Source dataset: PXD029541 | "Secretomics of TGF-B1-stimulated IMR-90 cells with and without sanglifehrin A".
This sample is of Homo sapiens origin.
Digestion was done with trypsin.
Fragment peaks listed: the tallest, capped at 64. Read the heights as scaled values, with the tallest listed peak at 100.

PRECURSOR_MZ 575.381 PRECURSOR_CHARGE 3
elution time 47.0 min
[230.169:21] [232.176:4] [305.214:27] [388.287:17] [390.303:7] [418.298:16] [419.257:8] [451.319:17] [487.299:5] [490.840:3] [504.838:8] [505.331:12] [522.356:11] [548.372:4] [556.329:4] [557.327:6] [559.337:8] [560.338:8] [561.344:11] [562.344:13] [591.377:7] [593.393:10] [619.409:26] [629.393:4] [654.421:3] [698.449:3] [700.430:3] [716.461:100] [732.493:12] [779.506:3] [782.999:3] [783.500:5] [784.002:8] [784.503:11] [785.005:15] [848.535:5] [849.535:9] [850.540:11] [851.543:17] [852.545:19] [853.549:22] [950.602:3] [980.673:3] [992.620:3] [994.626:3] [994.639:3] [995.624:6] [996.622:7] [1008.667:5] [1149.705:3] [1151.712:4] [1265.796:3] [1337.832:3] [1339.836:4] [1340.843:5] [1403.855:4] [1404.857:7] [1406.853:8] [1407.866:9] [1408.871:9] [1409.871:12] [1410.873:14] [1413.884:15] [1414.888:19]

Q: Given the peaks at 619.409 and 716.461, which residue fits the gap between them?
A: The two peaks differ by 97.052; this matches proline (P), residue mass 97.053.

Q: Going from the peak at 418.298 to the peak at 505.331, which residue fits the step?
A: Subtraction gives 87.033, which matches the residue mass of serine (S) (87.032).

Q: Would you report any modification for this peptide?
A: Yes. To be listed: a TMTpro tag on the N-terminus, a TMTpro tag on K4 and a TMTpro tag on K8.

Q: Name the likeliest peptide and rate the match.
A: (tmtpro)-LSAK(tmtpro)PPAK(tmtpro)
Confidence: 0.99
Alternatives: none

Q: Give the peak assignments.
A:
mz,ion
305.214,cleaved tag
390.303,a1
418.298,b1
451.319,y1
504.838,b4++
505.331,b2
522.356,y2
548.372,a3
591.377,SAK(tmtpro) internal
619.409,y3
698.449,y4-H2O
716.461,y4
980.673,a4
1008.667,b4

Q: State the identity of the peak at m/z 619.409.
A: The peak at m/z 619.409 is y3: the last 3 residues (PAK), charge 1+.

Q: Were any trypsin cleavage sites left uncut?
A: No missed sites.

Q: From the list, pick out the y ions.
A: y1, y2, y3 and y4.

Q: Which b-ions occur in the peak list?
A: b1, b2 and b4.